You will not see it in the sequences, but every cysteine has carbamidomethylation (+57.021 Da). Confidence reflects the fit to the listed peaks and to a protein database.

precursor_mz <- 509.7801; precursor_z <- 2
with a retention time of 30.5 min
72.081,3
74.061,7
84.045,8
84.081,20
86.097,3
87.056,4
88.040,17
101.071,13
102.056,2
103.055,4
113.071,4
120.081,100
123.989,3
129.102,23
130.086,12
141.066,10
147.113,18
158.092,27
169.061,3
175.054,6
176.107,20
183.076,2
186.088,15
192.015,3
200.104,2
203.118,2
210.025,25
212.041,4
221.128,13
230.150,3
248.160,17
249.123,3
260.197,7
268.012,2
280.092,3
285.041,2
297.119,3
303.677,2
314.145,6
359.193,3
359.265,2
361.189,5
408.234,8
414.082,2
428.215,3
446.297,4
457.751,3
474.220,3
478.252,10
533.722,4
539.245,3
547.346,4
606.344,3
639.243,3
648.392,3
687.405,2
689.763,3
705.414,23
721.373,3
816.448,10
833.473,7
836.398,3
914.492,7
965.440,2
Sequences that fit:
1) NAQGTTSVIK (prob. 99%)
Molecular formula: C42H75N13O16 | Mass error: +0.2 ppm | Share of listed intensity explained: 43% | Bond coverage: 8 of 9 | Observed mass: 1017.546 Da
Peak annotations:
- imm V, 72.081
- imm T, 74.061
- imm Q-NH3, 84.045
- imm K-NH3, 84.081
- imm L/I, 86.097
- a1, 87.056
- imm Q, 101.071
- y1-H2O, 129.102
- y1-NH3, 130.086
- y1, 147.113
- a2, 158.092
- b2-NH3, 169.061
- b2, 186.088
- y2, 260.197
- b3-NH3, 297.119
- b3, 314.145
- y3, 359.265
- y8-H2O 2+, 408.234
- y4, 446.297
- y5, 547.346
- y6, 648.392
- y7-H2O, 687.405
- y7, 705.414
- y8-NH3, 816.448
- y8, 833.473

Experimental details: The sample was taken from Segatella baroniae B14. Protease: trypsin. Which instrument and fragmentation? Q Exactive HF and HCD.